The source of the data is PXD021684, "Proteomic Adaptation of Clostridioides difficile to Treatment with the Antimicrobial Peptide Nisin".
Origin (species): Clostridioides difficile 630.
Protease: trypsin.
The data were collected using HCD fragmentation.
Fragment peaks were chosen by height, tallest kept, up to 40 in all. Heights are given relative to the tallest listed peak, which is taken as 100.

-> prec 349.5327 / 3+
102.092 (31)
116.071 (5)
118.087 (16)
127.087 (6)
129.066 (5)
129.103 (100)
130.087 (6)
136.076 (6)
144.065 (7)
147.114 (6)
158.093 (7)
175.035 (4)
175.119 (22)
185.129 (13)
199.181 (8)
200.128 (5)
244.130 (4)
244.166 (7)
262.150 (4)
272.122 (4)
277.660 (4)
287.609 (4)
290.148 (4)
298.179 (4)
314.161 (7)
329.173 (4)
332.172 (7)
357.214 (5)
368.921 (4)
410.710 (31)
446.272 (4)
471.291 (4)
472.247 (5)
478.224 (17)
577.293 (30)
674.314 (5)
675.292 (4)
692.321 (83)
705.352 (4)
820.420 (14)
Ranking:
1) IIKDVESSR, probability 0.99
Mods: none | Formula: C44H79N13O16 | Monoisotopic mass: 1045.5768 Da | Precursor mass error: -0.5 ppm | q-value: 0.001 | From protein: Phosphatidylglycerol lysyltransferase (mprF, Q183F7) | Position in protein: 203-211 | Taxon: Clostridioides difficile | Order taken from the database: E6-S7
Peak annotations:
158.093  y1-NH3
175.119  y1
199.181  a2
244.130  internal-KD
262.150  y2
357.214  internal-IKD
410.710  y7++
478.224  y4
577.293  y5
674.314  y6-H2O
675.292  y6-NH3
692.321  y6
820.420  y7